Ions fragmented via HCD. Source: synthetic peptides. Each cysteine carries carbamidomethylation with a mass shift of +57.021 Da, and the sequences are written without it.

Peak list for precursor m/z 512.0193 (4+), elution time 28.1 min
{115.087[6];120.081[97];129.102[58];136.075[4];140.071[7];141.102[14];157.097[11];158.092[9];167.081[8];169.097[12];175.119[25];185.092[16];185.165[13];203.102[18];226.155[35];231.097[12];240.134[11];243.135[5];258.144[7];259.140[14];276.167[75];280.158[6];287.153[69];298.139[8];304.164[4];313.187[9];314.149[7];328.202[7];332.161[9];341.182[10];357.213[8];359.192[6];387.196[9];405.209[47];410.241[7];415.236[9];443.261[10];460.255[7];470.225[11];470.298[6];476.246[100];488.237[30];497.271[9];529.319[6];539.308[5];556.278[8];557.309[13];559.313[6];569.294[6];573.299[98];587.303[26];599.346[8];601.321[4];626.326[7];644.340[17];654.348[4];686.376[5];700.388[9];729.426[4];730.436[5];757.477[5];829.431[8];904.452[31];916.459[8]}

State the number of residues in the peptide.
A total of 18 residues.

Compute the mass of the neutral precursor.
It is 2044.048 Da, since (m/z − 1.00728) × 4 gives that value.

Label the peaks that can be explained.
175.12 y1 | 276.17 y2 | 405.21 y3 | 476.25 y4 | 573.30 y5 | 287.15 y5²⁺ | 904.45 y8 | 231.10 b2 | 359.19 b3 | 488.24 b4 | 587.30 b5 | 700.39 b6 | 829.43 b7 | 916.46 b8 | 158.09 y1-NH3 | 259.14 y2-NH3 | 387.20 y3-H2O | 341.18 b3-H2O | 470.23 b4-H2O | 569.29 b5-H2O | 654.35 b12-H2O²⁺ | 203.10 a2 | 141.10 int(PA-CO) | 157.10 int(SP-CO) | 167.08 int(SP-H2O) | 169.10 int(PA) | 185.09 int(SP) | 226.16 int(PK) | 240.13 int(EK-H2O) | 243.14 int(LE) | 258.14 int(EK) | 298.14 int(PAE) | 313.19 int(SPK) | 314.15 int(PSF-H2O) | 332.16 int(PSF) | 357.21 int(KEV) | 410.24 int(SPKP) | 460.26 int(KPSF) | 470.30 int(KEVL) | 557.31 int(PKPSF) | 120.08 F immonium

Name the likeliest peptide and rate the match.
- TEKEVLESPKPSFPAETR (99%)

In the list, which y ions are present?
y1, y2, y3, y4, y5 and y8.

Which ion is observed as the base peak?
It is y4 at m/z 476.246: the last 4 residues (AETR), charge 1+.

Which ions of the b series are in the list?
b2, b3, b4, b5, b6, b7 and b8.